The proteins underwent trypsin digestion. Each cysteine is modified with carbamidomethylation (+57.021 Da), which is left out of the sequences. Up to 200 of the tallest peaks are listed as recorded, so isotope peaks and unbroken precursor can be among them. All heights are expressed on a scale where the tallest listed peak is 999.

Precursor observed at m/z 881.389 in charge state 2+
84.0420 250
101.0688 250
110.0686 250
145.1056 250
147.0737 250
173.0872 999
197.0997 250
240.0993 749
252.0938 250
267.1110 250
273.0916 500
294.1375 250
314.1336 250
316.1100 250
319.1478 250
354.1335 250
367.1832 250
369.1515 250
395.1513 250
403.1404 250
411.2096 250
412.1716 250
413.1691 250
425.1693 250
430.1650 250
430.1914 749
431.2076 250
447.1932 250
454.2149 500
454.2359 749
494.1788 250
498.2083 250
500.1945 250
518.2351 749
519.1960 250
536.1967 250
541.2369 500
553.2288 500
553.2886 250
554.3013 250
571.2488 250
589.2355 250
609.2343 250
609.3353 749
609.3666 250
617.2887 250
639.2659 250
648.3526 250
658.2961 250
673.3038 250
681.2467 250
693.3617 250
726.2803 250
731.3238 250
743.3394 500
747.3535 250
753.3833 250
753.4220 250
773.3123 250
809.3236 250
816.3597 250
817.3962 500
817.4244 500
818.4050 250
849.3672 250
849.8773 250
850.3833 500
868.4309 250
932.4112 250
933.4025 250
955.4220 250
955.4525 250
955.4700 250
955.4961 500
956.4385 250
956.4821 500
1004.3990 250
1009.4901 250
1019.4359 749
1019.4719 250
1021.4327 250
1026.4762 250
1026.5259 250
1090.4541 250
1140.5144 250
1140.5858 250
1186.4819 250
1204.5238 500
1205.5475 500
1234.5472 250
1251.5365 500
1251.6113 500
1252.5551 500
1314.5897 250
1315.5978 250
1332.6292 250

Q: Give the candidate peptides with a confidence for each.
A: TAEQQNASDAEVSHM[Oxidation]K (99%)

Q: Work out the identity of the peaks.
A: 84.04 = Imm-E-H2O | 101.07 = Imm-Q | 110.07 = Imm-H | 173.09 = b2 | 294.14 = y2 | 316.11 = internal DAE | 403.14 = internal SDAE | 412.17 = b4-H2O | 413.17 = b4-NH3 | 430.19 = b4 | 431.21 = y3 | 454.24 = y4-CH4SO | 518.24 = y4 | 541.24 = b5-NH3 | 617.29 = y5 | 658.30 = y12-NH3++ | 726.28 = b7-NH3 | 743.34 = b7 | 753.38 = y7-CH4SO | 817.40 = y7 | 818.41 = y7 isotope | 932.41 = y8 | 933.40 = y8 isotope | 955.45 = y9-CH4SO | 1019.44 = y9 | 1026.48 = y10-CH4SO | 1090.45 = y10 | 1140.51 = y11-CH4SO | 1186.48 = y11-H2O | 1204.52 = y11 | 1314.59 = b13-NH3 | 1315.60 = y12-NH3 | 1332.63 = y12

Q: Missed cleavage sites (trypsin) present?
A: No.